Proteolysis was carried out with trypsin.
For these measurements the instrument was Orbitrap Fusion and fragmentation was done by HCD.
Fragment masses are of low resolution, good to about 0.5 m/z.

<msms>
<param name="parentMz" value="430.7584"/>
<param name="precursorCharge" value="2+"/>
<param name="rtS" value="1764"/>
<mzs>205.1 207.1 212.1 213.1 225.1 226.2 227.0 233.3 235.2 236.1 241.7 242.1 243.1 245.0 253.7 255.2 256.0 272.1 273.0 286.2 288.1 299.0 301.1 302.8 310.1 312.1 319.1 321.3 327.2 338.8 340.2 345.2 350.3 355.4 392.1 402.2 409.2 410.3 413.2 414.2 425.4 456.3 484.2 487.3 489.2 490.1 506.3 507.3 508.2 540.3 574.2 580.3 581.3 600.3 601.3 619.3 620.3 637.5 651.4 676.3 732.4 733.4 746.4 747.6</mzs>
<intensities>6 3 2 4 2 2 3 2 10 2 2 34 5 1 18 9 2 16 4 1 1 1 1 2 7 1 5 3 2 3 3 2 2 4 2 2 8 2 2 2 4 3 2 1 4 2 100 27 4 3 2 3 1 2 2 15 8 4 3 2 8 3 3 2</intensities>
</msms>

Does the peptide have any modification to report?
No, nothing to report.

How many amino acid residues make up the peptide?
Residues: 8.

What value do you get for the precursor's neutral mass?
859.502 Da, where the mass equals 2 times (m/z − 1.00728).

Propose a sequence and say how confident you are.
- GALLPHPR (0.99)

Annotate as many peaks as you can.
  272.1 y(2)
  409.2 y(3)
  506.3 y(4)
  253.7 y(4)(2+)
  619.3 y(5)
  310.1 y(5)(2+)
  732.4 y(6)
  242.1 b(3)
  255.2 y(2)-NH3
  489.2 y(4)-NH3
  601.3 y(5)-H2O
  410.3 y(3)+i
  490.1 y(4)-NH3+i
  507.3 y(4)+i
  733.4 y(6)+i

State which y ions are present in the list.
y2, y3, y4, y5 and y6.

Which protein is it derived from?
Trifunctional UDP-glucose 4,6-dehydratase/UDP-4-keto-6-deoxy-D-glucose 3,5-epimerase/UDP-4-keto-L-rhamnose-reductase RHM1 (RHM1, Q9SYM5), residues 331 to 338 (shared; other genes: 4).